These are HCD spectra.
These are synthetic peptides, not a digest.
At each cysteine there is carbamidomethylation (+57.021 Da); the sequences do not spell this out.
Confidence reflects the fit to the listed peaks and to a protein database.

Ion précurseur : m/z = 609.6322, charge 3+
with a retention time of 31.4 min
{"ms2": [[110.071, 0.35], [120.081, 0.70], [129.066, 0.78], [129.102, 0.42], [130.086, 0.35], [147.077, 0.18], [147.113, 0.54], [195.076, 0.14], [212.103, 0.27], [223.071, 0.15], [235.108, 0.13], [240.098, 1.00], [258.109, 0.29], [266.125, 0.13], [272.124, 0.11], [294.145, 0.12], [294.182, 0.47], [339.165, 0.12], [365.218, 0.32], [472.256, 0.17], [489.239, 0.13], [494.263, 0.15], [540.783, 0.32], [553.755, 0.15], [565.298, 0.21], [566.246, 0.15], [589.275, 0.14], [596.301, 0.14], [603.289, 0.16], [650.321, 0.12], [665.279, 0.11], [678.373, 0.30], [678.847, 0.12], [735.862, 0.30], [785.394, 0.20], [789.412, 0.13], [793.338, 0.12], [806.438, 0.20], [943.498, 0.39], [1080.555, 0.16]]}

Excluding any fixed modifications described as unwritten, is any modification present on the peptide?
No, none to report.

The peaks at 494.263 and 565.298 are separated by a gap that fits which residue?
For a gap of 71.035, the match is alanine (A), with residue mass 71.037.

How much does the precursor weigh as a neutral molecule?
The calculation (m/z − 1.00728) × 3 returns 1825.875 Da.

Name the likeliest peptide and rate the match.
EQVDFQHHQLAEAFK
Probability: 0.99

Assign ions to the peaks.
110.071  imm. H
120.081  imm. F
129.102  y1-H2O
130.086  y1-NH3
147.113  y1
240.098  b2-H2O
258.109  b2
266.125  QH internal
272.124  AEA internal
294.182  y2
339.165  b3-H2O
365.218  y3
472.256  y8++
494.263  y4
540.783  y9++
565.298  y5
566.246  b9-H2O++
596.301  y10-NH3++
735.862  y12++
785.394  y13++
789.412  y7-NH3
806.438  y7
943.498  y8
1080.555  y9

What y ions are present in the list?
y1, y2, y3, y4, y5, y7, y8, y9, y12 and y13.

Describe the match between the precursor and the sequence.
The error is 0.0 ppm relative to the theoretical m/z of 609.6322.

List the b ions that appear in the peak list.
b2.